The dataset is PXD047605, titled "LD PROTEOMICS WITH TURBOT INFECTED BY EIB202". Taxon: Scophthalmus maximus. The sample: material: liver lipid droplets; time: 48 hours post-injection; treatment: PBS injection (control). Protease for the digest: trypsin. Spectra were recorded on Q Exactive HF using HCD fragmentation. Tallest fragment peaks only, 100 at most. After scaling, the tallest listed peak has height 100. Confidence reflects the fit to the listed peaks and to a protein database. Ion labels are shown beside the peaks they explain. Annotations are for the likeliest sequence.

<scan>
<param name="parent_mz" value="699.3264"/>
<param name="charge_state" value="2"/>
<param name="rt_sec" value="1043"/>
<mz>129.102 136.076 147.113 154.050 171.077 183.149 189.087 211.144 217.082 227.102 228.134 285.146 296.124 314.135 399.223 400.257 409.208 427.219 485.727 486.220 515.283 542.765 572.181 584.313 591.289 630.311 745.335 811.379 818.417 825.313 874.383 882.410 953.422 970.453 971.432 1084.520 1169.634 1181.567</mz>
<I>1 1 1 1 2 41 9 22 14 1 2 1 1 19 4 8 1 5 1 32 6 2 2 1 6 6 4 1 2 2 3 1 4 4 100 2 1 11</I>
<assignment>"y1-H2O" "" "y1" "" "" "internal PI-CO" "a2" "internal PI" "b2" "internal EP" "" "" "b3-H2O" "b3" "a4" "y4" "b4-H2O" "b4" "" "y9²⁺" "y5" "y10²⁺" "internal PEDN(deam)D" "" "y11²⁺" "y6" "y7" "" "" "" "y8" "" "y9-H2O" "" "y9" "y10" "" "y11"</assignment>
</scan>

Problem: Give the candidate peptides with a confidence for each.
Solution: SEPIPEDN(deam)DGPVK
Confidence in the match: 99%

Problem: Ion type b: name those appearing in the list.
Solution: b2, b3 and b4.

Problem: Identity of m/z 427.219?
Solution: That's b4 at m/z 427.219, in other words the first 4 residues (SEPI), charge 1+.

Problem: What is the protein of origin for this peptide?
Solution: Protein disulfide-isomerase (SMAX5B_005084, A0A2U9BVT4), residues 356 to 368 (other genes whose proteins hold it: 1).